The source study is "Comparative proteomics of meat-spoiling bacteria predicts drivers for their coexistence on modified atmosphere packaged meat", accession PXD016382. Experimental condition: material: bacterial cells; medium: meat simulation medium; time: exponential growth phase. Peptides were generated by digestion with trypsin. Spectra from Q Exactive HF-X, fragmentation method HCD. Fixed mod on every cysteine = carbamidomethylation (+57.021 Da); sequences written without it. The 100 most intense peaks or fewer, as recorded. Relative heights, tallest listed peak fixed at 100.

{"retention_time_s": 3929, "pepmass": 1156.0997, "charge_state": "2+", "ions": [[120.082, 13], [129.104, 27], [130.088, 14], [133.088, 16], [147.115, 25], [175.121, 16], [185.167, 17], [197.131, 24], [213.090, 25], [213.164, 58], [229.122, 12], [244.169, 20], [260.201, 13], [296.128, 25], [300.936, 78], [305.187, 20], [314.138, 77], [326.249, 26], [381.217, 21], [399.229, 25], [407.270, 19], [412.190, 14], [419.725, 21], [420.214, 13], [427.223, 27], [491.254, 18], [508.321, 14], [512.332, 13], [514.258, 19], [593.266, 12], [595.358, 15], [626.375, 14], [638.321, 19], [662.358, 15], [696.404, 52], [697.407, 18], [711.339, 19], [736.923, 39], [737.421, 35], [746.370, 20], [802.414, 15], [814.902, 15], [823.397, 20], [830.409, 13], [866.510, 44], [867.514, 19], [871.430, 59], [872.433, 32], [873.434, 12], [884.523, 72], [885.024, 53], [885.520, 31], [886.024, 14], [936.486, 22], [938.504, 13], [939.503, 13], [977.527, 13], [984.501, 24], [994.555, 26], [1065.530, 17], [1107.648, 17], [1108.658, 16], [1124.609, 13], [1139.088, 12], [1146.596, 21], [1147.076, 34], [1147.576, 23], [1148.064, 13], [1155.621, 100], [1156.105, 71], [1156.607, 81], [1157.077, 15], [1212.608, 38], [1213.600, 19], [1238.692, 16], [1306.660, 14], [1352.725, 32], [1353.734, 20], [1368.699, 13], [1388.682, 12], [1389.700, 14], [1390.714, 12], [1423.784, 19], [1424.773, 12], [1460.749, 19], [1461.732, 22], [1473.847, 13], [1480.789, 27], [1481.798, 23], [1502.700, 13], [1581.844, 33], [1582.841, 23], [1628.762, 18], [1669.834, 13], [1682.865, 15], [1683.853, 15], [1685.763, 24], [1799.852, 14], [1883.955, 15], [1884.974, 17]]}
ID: LVIWNGP[Oxidation]M[Oxidation]GVFELNAFADGTK [75%]
Precursor neutral mass: 2310.185 Da
Peak annotations: 120.082 -> Imm-F, 129.104 -> y1-18, 130.088 -> y1-17, 147.115 -> y1, 185.167 -> a2, 213.164 -> b2, 305.187 -> y3, 326.249 -> b3, 420.214 -> y4, 491.254 -> y5, 512.332 -> b4, 626.375 -> b5, 638.321 -> y6, 814.902 -> y15^2, 823.397 -> y8, 936.486 -> y9, 1065.530 -> y10, 1147.076 -> parent-18^2, 1147.576 -> parent-18^2 M+1, 1212.608 -> y11, 1368.699 -> y13, 1424.773 -> b13-64, 1628.762 -> y15, 1799.852 -> y17